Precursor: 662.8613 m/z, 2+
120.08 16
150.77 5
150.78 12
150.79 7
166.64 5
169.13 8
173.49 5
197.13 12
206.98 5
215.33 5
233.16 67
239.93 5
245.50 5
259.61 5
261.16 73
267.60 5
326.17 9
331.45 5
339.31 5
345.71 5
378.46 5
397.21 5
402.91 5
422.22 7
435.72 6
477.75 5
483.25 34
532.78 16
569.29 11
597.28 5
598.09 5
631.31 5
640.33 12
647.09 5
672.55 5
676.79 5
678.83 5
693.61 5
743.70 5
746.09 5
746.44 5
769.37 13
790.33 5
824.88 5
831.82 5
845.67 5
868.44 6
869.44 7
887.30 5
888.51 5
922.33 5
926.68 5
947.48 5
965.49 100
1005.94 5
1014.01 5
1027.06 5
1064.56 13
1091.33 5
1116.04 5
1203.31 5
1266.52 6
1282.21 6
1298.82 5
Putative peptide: LFVPVEAFSSTK
Confidence: almost certain, 99%
Modified residues: none | Calculated mass: 1323.7075 Da | Precursor error: +0.4 ppm | Explained intensity: 65% | Cleavages seen: 7 of 11 | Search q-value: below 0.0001 | Source protein: Transcriptional regulatory protein (CHLRE_02g097550v5, A0A2K3E242) | Residues: 225-236 | Organism: Chlamydomonas reinhardtii | Order not shown by the fragments: L1-F2, S9-K12
Ion assignments:
120.08 16 imm(F)
150.77 5 ?
150.78 12 ?
150.79 7 ?
166.64 5 ?
169.13 8 VP-CO internal
173.49 5 ?
197.13 12 VP internal
206.98 5 ?
215.33 5 ?
233.16 67 a2
239.93 5 ?
245.50 5 ?
259.61 5 ?
261.16 73 b2
267.60 5 ?
326.17 9 PVE internal
331.45 5 ?
339.31 5 ?
345.71 5 ?
378.46 5 ?
397.21 5 PVEA internal
402.91 5 ?
422.22 7 y4
435.72 6 ?
477.75 5 ?
483.25 34 y9²⁺
532.78 16 y10²⁺
569.29 11 y5
597.28 5 ?
598.09 5 ?
631.31 5 PVEAFS internal
640.33 12 y6
647.09 5 ?
672.55 5 ?
676.79 5 ?
678.83 5 ?
693.61 5 ?
743.70 5 ?
746.09 5 ?
746.44 5 ?
769.37 13 y7
790.33 5 ?
824.88 5 ?
831.82 5 ?
845.67 5 ?
868.44 6 y8
869.44 7 y8 13C
887.30 5 ?
888.51 5 ?
922.33 5 ?
926.68 5 ?
947.48 5 y9-H2O
965.49 100 y9
1005.94 5 ?
1014.01 5 ?
1027.06 5 ?
1064.56 13 y10
1091.33 5 ?
1116.04 5 ?
1203.31 5 ?
1266.52 6 ?
1282.21 6 ?
1298.82 5 ?

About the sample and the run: The sample analysed here came from Chlamydomonas reinhardtii. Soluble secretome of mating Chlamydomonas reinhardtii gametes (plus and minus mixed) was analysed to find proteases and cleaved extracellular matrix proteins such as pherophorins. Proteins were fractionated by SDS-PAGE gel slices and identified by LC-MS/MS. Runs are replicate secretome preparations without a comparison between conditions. Sample conditions: material: soluble secretome of mating gametes; extract: SDS-PAGE gel slice, tryptic digest. Proteolysis: trypsin. Acquisition was done on Orbitrap Fusion.